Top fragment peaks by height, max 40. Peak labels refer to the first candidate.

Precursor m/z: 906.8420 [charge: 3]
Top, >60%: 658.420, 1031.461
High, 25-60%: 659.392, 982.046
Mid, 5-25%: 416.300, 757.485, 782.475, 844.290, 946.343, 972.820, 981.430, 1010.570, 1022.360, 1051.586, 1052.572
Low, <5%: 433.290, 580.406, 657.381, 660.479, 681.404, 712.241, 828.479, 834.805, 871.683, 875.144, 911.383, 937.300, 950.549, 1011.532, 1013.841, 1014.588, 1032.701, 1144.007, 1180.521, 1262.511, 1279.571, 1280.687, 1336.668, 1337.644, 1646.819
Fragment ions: 433.290 (y2 +GK(+229.16)) | 658.420 (y5 +PGA) | 757.485 (y6 +V) | 1014.588 (y9 +DAA) | 681.404 (b5) | 782.475 (b6 +T) | 950.549 (b8 +PA) | 1051.586 (b9 +T) | 1010.570 (y20-H2O++) | 1052.572 (b9 M+1)
Sequence: (+229.16)-SVPPATPATPTSPATVDAAVPGAGK(+229.16)
Conf.: 0.90
Not ruled out: none close
PTMs: a TMT 6/10/11-plex tag on the N-terminus and a TMT 6/10/11-plex tag on K25 | Monoisotopic mass: 2717.5005 Da | Matched intensity: 34% | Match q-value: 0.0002 | Protein: Phostensin (PPP1R18, Q6NYC8) | Measured neutral mass: 2717.504 Da | Residues the ladder does not order: S1-A5, P7-A8, P10-V16, D17-A19, P21-A23, G24-K25

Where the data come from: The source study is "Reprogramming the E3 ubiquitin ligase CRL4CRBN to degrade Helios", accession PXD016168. Source organism: Homo sapiens. The sample: run type: fraction series; strain: Jurkat; material: cells; health: T-cell acute lymphoblastic leukemia cell line; time: 4 hours; tmt channels: vehicle (DMSO) x3, ALV1 1 µM, ALV2 1 µM; fraction: 1. The digesting enzyme was trypsin. Spectra were acquired by CID fragmentation; the instrument was Orbitrap Fusion Lumos.